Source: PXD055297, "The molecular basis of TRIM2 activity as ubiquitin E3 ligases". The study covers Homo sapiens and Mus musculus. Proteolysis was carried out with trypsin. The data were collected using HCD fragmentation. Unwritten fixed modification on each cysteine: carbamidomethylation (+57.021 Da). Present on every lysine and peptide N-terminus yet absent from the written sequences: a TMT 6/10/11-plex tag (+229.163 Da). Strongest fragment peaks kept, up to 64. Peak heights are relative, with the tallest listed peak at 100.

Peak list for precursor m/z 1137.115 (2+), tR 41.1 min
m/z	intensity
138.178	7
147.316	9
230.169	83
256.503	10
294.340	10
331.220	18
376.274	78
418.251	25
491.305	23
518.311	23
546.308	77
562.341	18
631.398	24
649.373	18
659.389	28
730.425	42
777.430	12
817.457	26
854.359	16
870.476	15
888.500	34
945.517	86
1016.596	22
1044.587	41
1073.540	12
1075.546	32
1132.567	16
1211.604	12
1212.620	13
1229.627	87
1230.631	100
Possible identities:
* TSQIASAGVPGPGGSQSADK, very strong
PTMs: only the fixed ones
Molecular formula: C90[13C]8H163N25[15N]2O34
Theoretical neutral mass: 2272.2065 Da
Explained intensity: 94%
Backbone bonds with an ion: 16 of 19
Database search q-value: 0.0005
Residues whose order the peaks leave open: P12-S15
Assigned peaks:
138.178	7	n/a
147.316	9	n/a
230.169	83	cleaved tag
256.503	10	n/a
294.340	10	n/a
331.220	18	b1
376.274	78	y1
418.251	25	b2
491.305	23	y2
518.311	23	a3
546.308	77	b3
562.341	18	y3
631.398	24	a4
649.373	18	y4
659.389	28	b4
730.425	42	b5
777.430	12	y5
817.457	26	b6
854.359	16	n/a
870.476	15	b7-H2O
888.500	34	b7
945.517	86	b8
1016.596	22	a9
1044.587	41	b9
1073.540	12	n/a
1075.546	32	y9
1132.567	16	y10
1211.604	12	y11-H2O
1212.620	13	y11-NH3
1229.627	87	y11
1230.631	100	y11 isotope